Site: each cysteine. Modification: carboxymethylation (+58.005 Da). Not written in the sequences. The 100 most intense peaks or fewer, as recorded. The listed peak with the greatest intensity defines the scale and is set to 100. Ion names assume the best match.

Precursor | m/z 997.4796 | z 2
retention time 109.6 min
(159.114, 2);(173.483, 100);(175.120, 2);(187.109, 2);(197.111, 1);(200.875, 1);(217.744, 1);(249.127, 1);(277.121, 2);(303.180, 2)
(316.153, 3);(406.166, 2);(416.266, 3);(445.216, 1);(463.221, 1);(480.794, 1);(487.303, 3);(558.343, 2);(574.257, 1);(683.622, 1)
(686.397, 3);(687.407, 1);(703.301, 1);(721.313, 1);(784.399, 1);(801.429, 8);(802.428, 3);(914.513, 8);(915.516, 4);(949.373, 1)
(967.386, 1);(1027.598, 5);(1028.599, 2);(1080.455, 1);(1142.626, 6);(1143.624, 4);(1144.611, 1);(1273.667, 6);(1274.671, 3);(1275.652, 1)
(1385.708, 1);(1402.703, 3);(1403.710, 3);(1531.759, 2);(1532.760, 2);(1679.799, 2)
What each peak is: 175.120 = y1, 303.180 = y2, 416.266 = y3, 487.303 = y4, 558.343 = y5, 686.397 = y6, 801.429 = y7, 914.513 = y8, 1027.598 = y9, 1142.626 = y10, 1273.667 = y11, 1402.703 = y12, 1531.759 = y13, 187.109 = b2, 316.153 = b3, 463.221 = b4, 721.313 = b6, 967.386 = b8, 1080.455 = b9, 784.399 = y7-NH3, 445.216 = b4-H2O, 574.257 = b5-H2O, 703.301 = b6-H2O, 949.373 = b8-H2O, 159.114 = a2, 406.166 = int(EFE), 802.428 = y7 M+1, 915.516 = y8 M+1, 1028.599 = y9 M+1, 1143.624 = y10 M+1, 1274.671 = y11 M+1, 1403.710 = y12 M+1, 1532.760 = y13 M+1
First choice: SVEFEEMDILDQAALQR (confidence 99%)
Mods: none
Theoretical neutral mass: 1992.9463 Da
Matched intensity: 45%
Backbone bonds with an ion: 15 of 16
Taxon: Sus scrofa
Precursor neutral mass: 1992.945 Da

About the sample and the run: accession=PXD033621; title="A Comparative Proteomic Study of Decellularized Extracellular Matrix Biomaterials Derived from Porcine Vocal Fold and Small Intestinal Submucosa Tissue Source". Sample: Sus scrofa. Conditions of this sample: material: vocal fold; treatment: decellularized. Digest: trypsin. The mass spectrometer was Orbitrap Fusion.